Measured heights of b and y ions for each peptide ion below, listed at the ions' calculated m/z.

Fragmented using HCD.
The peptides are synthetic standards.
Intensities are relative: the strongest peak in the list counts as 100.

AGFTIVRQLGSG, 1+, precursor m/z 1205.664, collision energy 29
377.182,34 (b4)
490.266,31 (b5)
589.334,19 (b6)
716.405,19 (y7)
745.436,100 (b7)
873.494,37 (b8)
1130.632,24 (b11)

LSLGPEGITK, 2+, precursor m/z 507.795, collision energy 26
147.113,3 (y1)
201.123,37 (b2)
248.160,5 (y2)
314.207,1 (b3)
322.684,16 (y6++)
351.195,4 (y7++)
371.229,7 (b4)
407.737,39 (y8++)
418.266,5 (y4)
451.253,4 (y9++)
547.309,1 (y5)
644.361,40 (y6)
701.383,100 (y7)
814.467,64 (y8)
901.499,42 (y9)

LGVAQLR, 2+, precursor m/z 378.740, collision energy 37
171.113,21 (b2)
175.119,43 (y1)
270.181,2 (b3)
288.203,11 (y2)
416.262,16 (y3)
469.277,3 (b5)
487.299,72 (y4)
586.367,25 (y5)
643.389,100 (y6)

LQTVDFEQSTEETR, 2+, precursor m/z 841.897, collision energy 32
175.119,12 (y1)
242.150,72 (b2)
276.167,29 (y2)
343.198,31 (b3)
405.209,11 (y3)
534.252,9 (y4)
557.293,2 (b5)
635.299,12 (y5)
722.332,35 (y6)
850.390,43 (y7)
979.433,45 (y8)
1126.501,64 (y9)
1241.528,100 (y10)
1340.596,41 (y11)
1441.644,91 (y12)

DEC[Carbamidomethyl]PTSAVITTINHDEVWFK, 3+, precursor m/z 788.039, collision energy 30
147.113,14 (y1)
245.077,41 (b2)
294.181,18 (y2)
405.107,43 (b3)
480.261,15 (y3)
537.754,3 (y8++)
644.820,3 (y10++)
695.344,13 (y11++)
751.886,17 (y12++)
770.359,4 (b14++)
801.420,12 (y13++)
836.938,9 (y14++)
880.454,25 (y15++)
930.978,15 (y16++)
960.457,12 (y7)
979.505,100 (y17++)
1059.520,12 (y18++)
1074.500,20 (y8)
1187.584,12 (y9)
1288.632,12 (y10)
1389.680,28 (y11)
1502.764,16 (y12)
1601.832,4 (y13)

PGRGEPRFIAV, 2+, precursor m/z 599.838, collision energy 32
118.086,4 (y1)
189.123,11 (y2)
368.204,2 (b4)
375.704,28 (b7++)
449.238,6 (b8++)
497.247,79 (b5)
505.780,8 (b9++)
541.299,23 (b10++)
702.430,100 (y6)
888.494,5 (y8)

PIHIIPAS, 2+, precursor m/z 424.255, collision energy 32
106.050,37 (y1)
177.087,5 (y2)
211.144,4 (b2)
231.147,2 (b4++)
274.140,55 (y3)
287.689,10 (b5++)
336.216,7 (b6++)
348.203,95 (b3)
387.224,2 (y4)
461.287,100 (b4)
574.371,58 (b5)
671.424,2 (b6)
742.461,4 (b7)

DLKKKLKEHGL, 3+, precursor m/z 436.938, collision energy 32
132.102,16 (y1)
189.123,26 (y2)
229.118,6 (b2)
292.164,3 (y5++)
307.205,5 (b5++)
326.182,16 (y3)
348.706,6 (y6++)
363.747,5 (b6++)
412.753,7 (y7++)
427.795,2 (b7++)
455.225,11 (y4)
476.801,42 (y8++)
485.308,4 (b4)
540.848,100 (y9++)
560.846,23 (b9++)
583.320,25 (y5)
589.356,15 (b10++)
597.390,8 (y10++)
613.403,2 (b5)
696.404,18 (y6)
726.487,2 (b6)
824.499,18 (y7)
952.594,6 (y8)